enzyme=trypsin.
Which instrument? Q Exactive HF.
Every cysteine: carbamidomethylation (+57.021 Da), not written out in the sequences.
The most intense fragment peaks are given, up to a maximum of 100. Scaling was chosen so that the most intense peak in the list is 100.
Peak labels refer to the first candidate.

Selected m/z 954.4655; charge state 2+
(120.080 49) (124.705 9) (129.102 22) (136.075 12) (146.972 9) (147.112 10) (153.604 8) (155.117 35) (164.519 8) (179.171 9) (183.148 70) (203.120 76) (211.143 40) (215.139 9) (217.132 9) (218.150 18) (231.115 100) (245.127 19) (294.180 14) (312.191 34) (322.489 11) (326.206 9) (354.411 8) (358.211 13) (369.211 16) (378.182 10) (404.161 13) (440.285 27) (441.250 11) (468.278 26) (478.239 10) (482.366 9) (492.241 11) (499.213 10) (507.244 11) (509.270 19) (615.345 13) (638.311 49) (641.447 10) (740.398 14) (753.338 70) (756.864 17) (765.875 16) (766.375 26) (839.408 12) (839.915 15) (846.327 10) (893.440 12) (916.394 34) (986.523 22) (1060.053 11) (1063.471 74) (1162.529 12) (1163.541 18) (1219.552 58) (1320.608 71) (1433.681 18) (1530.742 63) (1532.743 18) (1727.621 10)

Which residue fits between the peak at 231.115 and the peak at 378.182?
gap=147.067; residue=phenylalanine (F); residue mass=147.068

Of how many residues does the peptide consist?
Number of residues: 16.

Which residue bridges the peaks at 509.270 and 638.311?
The residue matching the gap of 129.041 is glutamate (E), residue mass 129.043.

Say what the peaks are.
120.080 [imm F], 129.102 [y1-H2O], 136.075 [imm Y], 147.112 [y1], 183.148 [PL-CO internal], 203.120 [a2], 211.143 [PL internal], 215.139 [LT internal], 217.132 [FP-CO internal], 218.150 [y2], 231.115 [b2], 245.127 [FP internal], 294.180 [PLT-H2O internal], 312.191 [PLT internal], 358.211 [FPL internal], 369.211 [PLTG internal], 378.182 [b3], 468.278 [PLTGV internal], 492.241 [y4-NH3], 509.270 [y4], 615.345 [PLTGVF internal], 638.311 [y5], 753.338 [y6], 756.864 [y13-H2O++], 765.875 [y13++], 766.375 [y13++ isotope], 839.408 [y14++], 839.915 [y14++ isotope], 916.394 [y7], 1063.471 [y8], 1162.529 [y9], 1219.552 [y10], 1320.608 [y11], 1433.681 [y12], 1530.742 [y13]

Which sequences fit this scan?
1. VMFPLTGVFYN[Deamidated]EQYAK (confidence 99%)

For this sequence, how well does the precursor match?
The m/z should be 954.4660 in theory, so the error is -0.6 ppm.

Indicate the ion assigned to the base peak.
You are looking at b2 at m/z 231.115, which corresponds to the first 2 residues (VM), charge 1+.